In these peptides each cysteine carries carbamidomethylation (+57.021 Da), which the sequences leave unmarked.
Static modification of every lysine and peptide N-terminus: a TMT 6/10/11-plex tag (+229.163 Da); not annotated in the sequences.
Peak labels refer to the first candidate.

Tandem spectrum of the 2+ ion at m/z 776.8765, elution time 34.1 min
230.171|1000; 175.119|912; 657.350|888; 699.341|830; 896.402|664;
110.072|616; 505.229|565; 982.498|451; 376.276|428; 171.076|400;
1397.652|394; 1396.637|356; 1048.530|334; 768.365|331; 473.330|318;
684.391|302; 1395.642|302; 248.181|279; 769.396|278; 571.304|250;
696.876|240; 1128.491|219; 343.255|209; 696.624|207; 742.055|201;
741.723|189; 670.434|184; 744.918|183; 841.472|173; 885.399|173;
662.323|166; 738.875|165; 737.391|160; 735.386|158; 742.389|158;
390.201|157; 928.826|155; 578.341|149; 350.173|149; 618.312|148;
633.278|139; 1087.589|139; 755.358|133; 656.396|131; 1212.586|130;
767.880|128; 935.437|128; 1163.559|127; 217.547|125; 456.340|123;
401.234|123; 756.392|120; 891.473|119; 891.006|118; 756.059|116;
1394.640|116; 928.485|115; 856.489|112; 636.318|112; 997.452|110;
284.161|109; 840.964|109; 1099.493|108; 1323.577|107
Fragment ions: 110.072 is immonium H, 175.119 is y1, 230.171 is tag ion, 390.201 is b1, 505.229 is b2, 618.312 is b3, 633.278 is b8++, 657.350 is y5, 755.358 is y6-NH3, 768.365 is parent-NH3++, 896.402 is b5, 935.437 is y7, 997.452 is b6, 1048.530 is y8, 1128.491 is b7, 1163.559 is y9
Interpretation: CDIYDTMHLR
ID confidence: 99%
Close rivals: none close
Formula: C63[13C]4H106N17[15N]O20S2
Precursor error: +0.5 ppm
Matched intensity: 40%
Cleavages seen: 8 of 9
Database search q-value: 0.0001
Protein: NADH dehydrogenase [ubiquinone] 1 alpha subcomplex subunit 9, mitochondrial (Ndufa9, Q5BK63)
Position in protein: 86-95
Organism: Rattus norvegicus
Order taken from the database: Y4-D5

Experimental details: The specimen is from Rattus norvegicus. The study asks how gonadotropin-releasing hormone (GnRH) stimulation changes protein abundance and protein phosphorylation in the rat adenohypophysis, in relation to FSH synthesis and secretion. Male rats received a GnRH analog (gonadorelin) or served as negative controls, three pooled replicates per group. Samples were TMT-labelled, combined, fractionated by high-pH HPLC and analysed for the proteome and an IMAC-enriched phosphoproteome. Recorded for this sample: material: adenohypophysis; multiplexed conditions: negative control and GnRH (gonadorelin) treated. Proteins were subjected to digestion with trypsin. Measured on Q Exactive HF (HCD).